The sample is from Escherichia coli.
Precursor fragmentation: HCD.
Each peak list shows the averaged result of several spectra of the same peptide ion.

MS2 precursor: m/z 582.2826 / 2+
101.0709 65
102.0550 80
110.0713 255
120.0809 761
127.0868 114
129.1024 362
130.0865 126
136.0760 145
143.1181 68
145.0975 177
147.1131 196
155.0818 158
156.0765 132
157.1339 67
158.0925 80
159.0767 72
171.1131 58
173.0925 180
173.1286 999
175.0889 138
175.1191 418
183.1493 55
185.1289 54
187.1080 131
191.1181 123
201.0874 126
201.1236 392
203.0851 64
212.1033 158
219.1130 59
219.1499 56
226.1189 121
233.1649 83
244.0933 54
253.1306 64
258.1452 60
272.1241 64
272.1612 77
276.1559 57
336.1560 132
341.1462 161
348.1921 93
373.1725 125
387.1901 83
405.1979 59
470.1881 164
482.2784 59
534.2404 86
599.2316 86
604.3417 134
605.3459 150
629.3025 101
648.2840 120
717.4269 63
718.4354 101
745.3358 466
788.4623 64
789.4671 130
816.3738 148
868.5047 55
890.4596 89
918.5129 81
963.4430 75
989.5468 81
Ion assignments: y1 at 147.1131, y2 at 276.1559, y3 at 405.1979, y4 at 534.2404, y5 at 648.2840, y6 at 745.3358, y6^2 at 373.1725, y7 at 816.3738, y8 at 963.4430, b2 at 201.1236, b3 at 348.1921, y1-H2O at 129.1024, y1-NH3 at 130.0865, y2-H2O at 258.1452, y3-H2O at 387.1901, a2 at 173.1286, FA-CO internal at 191.1181, PN internal at 212.1033, FA internal at 219.1130, NE internal at 244.0933, PNE internal at 341.1462, PNEE internal at 470.1881, PNEEE internal at 599.2316, imm E at 102.0550, imm F at 120.0809
Peptide: SLFAPNEEEK
How sure: very strong
Competing matches: none
Elemental formula: C51H78N12O19
Monoisotopic mass: 1162.5506 Da
Backbone bonds with an ion: 8 of 9
Protein: Anthranilate synthase component 1 (trpE, P00895)
Location: 196-205
Taxon: Escherichia coli